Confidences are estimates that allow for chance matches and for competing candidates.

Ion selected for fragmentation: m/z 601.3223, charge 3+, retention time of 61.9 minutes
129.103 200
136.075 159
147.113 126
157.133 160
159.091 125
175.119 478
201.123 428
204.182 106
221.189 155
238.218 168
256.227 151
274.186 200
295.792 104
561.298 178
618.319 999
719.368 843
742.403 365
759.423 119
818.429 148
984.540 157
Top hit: LKELEEIEVTGGTEVR (high)
Intensity explained: 71%
Bonds covered: 7 of 15
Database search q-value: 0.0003
Species: Frankia alni
Measured neutral mass: 1800.945 Da
Order taken from the database: L1-E6, I7-E8, G12-E14
Explained peaks:
618.32 → y6
719.37 → y7
175.12 → y1
201.12 → int. VT
742.40 → b6
274.19 → y2
561.30 → y5
984.54 → b8
818.43 → y8

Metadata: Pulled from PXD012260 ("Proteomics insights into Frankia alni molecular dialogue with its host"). Sample source (organism): Frankia alni ACN14a. Sample conditions: strain: ACN14a. Proteolytic enzyme: trypsin. Recorded on Q Exactive.